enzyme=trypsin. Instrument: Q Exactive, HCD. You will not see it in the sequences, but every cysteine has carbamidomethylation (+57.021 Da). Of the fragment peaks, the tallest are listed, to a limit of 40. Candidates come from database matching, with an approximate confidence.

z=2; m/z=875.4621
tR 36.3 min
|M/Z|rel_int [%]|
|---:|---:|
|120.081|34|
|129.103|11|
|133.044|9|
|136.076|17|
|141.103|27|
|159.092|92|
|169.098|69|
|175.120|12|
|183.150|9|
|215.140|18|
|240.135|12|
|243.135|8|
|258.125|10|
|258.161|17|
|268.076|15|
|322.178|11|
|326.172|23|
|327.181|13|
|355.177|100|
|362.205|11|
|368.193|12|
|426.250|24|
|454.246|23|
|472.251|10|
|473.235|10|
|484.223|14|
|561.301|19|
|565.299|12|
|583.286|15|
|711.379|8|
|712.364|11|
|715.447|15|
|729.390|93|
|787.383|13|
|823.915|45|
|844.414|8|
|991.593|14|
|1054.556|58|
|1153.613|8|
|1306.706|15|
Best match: EIPAWVPLDPAAQNTK (90%)
PTMs: none | Mass error: -0.1 ppm | Explained intensity: 61% | Bond coverage: 7 of 15 | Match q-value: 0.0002 | Measured neutral mass: 1748.910 Da | Residues whose order the peaks leave open: E1-I2, P3-W5, P7-L8, P10-A11, A12-Q13, N14-K16
Fragment ions: 129.10 = y1-18, 159.09 = imm. W, 215.14 = a2, 240.14 = int. PAA, 243.14 = b2, 322.18 = b3-18, 326.17 = int. PLD, 355.18 = int. PAW, 362.21 = y3, 368.19 = int. PAAQ, 454.25 = int. PAWV, 472.25 = y4-18, 473.24 = y4-17, 561.30 = y5, 565.30 = int. PLDPAA, 583.29 = int. PAAQNT, 711.38 = y7-18, 712.36 = y7-17, 729.39 = y7, 844.41 = y8, 1054.56 = y10, 1153.61 = y11